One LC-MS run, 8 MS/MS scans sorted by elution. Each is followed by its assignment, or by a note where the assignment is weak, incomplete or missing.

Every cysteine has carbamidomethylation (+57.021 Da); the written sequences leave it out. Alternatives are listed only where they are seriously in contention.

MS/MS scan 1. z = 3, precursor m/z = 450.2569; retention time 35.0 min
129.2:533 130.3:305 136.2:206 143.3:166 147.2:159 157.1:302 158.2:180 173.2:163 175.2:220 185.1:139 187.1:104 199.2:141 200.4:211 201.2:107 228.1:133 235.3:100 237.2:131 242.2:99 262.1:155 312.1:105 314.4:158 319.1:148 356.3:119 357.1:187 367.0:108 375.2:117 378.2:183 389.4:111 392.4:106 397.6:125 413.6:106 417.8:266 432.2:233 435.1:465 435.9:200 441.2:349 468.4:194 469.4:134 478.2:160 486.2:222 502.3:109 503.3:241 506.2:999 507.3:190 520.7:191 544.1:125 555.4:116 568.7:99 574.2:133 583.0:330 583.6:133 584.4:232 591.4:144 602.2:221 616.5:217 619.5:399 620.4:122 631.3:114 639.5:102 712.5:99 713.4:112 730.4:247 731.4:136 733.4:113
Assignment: RYDAINIKLDK (98%)
Molecular formula: C60H101N17O18 | Matched intensity: 29% | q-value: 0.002 | Residues the ladder does not order: R1-D3
Peak assignments: [(129.2, "a1 or y1-H2O"), (136.2, "imm(Y)"), (147.2, "y1"), (262.1, "y2"), (375.2, "y3"), (435.1, "b3"), (503.3, "y4"), (506.2, "b4"), (507.3, "b4 isotope"), (730.4, "y6"), (731.4, "y6 isotope"), (733.4, "b6")]

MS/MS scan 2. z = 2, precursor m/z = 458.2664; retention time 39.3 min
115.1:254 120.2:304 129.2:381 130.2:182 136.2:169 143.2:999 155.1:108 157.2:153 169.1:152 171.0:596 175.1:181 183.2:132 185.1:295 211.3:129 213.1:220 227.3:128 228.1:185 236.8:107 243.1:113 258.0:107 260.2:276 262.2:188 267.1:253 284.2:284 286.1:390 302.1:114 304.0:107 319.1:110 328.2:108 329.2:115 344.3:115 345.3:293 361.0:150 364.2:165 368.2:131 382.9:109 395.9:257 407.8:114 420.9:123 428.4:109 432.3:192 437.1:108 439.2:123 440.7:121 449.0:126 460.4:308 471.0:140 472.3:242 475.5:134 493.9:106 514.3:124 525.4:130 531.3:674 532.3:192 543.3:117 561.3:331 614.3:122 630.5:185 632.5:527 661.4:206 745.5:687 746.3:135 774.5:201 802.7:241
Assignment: LGDVGIVSR (95%)
Molecular formula: C39H70N12O13 | Matched intensity: 32% | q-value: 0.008 | Source protein: Outer membrane protein transport protein (KEC54_22555, A0AAX3WCI3) | Residues the ladder does not order: L1-G2, G5-V7
Peak assignments: [(143.2, "a2"), (171.0, "b2"), (175.1, "y1"), (258.0, "a3"), (262.2, "y2"), (286.1, "b3"), (514.3, "y5-NH3"), (531.3, "y5"), (532.3, "y5 isotope"), (630.5, "y6"), (745.5, "y7"), (746.3, "y7 isotope")]

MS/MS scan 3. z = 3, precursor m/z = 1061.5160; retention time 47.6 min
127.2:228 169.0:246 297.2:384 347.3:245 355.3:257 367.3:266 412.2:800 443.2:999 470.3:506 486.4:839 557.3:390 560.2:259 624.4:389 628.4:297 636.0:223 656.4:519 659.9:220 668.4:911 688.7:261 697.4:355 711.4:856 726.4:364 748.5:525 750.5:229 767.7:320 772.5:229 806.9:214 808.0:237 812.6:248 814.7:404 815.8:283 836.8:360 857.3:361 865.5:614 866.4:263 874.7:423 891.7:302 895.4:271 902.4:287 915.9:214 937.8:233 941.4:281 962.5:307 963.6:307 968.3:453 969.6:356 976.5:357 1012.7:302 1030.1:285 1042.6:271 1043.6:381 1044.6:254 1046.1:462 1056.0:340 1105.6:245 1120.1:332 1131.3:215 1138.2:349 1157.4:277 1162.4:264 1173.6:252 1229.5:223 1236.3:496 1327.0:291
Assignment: no peptide assigned

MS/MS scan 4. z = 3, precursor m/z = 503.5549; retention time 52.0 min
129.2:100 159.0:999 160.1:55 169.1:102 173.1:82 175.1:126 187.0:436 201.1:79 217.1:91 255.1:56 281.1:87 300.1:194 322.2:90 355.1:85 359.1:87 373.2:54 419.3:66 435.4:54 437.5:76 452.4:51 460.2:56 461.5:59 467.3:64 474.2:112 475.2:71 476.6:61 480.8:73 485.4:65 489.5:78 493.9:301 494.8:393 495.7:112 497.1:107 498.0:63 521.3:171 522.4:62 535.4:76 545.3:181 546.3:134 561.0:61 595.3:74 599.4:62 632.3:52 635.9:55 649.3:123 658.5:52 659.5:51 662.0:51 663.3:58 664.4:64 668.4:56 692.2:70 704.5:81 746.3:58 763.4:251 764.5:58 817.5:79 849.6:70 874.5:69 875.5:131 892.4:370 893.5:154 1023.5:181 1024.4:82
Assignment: unassigned

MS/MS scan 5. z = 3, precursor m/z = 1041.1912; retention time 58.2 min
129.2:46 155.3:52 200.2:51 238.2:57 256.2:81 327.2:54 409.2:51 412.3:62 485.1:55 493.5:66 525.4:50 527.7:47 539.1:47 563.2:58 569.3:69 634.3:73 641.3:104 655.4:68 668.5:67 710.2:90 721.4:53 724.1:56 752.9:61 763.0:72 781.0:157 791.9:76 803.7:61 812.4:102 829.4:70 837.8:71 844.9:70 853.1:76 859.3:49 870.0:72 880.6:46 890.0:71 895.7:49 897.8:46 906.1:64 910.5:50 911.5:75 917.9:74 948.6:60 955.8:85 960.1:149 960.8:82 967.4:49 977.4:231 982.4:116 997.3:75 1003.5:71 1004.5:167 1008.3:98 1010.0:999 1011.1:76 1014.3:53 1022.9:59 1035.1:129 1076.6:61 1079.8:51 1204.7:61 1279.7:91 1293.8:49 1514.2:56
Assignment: none found

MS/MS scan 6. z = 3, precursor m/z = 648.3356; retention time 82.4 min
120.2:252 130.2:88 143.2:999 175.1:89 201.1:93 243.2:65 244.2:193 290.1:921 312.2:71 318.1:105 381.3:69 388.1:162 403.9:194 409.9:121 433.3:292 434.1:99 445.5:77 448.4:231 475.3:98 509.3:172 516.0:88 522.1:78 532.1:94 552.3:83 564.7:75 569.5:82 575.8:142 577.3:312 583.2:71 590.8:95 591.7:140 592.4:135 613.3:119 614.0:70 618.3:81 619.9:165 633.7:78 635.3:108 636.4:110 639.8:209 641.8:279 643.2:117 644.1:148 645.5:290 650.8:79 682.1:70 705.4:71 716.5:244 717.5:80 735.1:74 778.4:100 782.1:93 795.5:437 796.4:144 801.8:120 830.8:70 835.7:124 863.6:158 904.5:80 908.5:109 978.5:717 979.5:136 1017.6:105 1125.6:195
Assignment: VLHNQWGLSLFAESWR (90%)
Molecular formula: C91H131N25O23 | Matched intensity: 28% | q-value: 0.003 | Residues the ladder does not order: V1-Q5, G7-S9, F11-A12, S14-W15
Peak assignments: [(120.2, "imm(F)"), (175.1, "y1"), (448.4, "y3"), (509.3, "b9-H2O 2+"), (577.3, "y4"), (583.2, "y10 2+"), (592.4, "b5"), (778.4, "b6"), (795.5, "y6"), (796.4, "y6 isotope"), (908.5, "y7"), (978.5, "y8-NH3"), (979.5, "y8-NH3 isotope"), (1017.6, "b9-H2O")]

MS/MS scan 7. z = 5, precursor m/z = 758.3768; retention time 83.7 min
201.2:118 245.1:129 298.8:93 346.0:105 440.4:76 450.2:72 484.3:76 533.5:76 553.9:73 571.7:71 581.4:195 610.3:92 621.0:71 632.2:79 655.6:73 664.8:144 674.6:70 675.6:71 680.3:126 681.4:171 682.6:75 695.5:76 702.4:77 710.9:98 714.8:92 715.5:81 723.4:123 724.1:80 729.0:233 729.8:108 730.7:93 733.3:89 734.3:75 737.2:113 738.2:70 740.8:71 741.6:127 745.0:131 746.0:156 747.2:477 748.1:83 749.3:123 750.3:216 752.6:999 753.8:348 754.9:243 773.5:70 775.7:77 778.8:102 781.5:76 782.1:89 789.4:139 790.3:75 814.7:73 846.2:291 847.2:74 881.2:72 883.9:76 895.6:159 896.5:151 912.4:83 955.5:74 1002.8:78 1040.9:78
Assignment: MLTYEKKPDSAIAEIVVDGKISDEEMNTVMTAMK (90%)
Molecular formula: C162H271N39O56S4 | Matched intensity: 19% | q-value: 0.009 | Residues the ladder does not order: M1-L2, Y4-D9, S10-E14, V16-N27, T31-K34
Peak assignments: [(245.1, "b2"), (346.0, "b3"), (450.2, "y4"), (553.9, "b9 2+"), (581.4, "y5"), (610.3, "a5"), (680.3, "y6"), (749.3, "b6-NH3"), (781.5, "y7"), (789.4, "b14 2+"), (846.2, "b15 2+"), (895.6, "b16 2+ or y8")]

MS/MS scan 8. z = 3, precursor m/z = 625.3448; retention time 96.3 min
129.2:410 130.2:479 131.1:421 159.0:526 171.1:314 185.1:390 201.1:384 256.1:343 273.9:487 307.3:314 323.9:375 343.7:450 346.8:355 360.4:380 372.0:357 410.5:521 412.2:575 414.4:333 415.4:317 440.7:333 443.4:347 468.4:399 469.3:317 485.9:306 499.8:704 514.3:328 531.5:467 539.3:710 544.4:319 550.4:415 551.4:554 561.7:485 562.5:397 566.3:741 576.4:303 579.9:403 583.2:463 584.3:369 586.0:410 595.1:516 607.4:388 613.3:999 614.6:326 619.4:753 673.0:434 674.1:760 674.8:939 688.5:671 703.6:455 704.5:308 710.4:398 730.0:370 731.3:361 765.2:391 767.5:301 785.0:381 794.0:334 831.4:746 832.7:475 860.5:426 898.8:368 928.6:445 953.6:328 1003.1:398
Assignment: no confident match

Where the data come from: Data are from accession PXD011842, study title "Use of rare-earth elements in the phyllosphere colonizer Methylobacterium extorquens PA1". The sample material stems from Methylorubrum extorquens PA1. Recorded for this sample: strain: PA1; material: bacterial cells; setting: in planta (Arabidopsis thaliana phyllosphere). Proteins were cut into peptides with trypsin. Spectra were acquired by HCD fragmentation; the instrument was Orbitrap Fusion. The fragment scans are low resolution (about ±0.5 m/z).